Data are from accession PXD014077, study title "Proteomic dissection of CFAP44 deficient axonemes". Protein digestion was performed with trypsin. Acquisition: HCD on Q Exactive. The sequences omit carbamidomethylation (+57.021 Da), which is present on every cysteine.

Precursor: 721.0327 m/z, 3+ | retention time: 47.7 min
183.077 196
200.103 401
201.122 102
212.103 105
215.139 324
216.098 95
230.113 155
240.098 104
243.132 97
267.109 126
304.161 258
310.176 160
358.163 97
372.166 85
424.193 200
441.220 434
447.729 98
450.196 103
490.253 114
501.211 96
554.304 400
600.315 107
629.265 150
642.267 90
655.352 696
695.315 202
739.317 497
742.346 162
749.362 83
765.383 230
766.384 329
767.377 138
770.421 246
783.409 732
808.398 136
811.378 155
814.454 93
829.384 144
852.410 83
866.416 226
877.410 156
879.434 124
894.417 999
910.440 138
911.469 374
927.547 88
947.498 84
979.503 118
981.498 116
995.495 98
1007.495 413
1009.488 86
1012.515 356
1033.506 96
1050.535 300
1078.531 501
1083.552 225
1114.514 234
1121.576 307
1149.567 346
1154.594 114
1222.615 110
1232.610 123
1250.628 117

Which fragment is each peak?
b2-NH3 = 183.077; b2 = 200.103; internal TQ-H2O = 212.103; internal TL = 215.139; internal TQ = 230.113; internal EL = 243.132; internal HE = 267.109; y2 = 304.161; internal DEL = 358.163; y3-NH3 = 424.193; y3 = 441.220; y7-NH3^2 = 447.729; y4 = 554.304; y5 = 655.352; y6-NH3 = 766.384; y6 = 783.409; a7 = 866.416; b7 = 894.417; y7 = 911.469; a8 = 979.503; y16^2 = 981.498; y8-NH3 = 995.495; b8 = 1007.495; y8 = 1012.515; a9 = 1050.535; b9 = 1078.531; y9 = 1083.552; a10 = 1121.576; b10 = 1149.567; y10 = 1154.594; b11-H2O = 1232.610

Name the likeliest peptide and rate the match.
#1 AQFFRDELAATQQTLHER | 99%

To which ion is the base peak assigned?
Ion b7 is the peak at m/z 894.417: the first 7 residues (AQFFRDE), charge 1+.

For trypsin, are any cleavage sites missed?
Total missed: 1 (after R5).

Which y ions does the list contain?
y2, y3, y4, y5, y6, y7, y8, y9, y10 and y16.

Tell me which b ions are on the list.
b2, b7, b8, b9 and b10.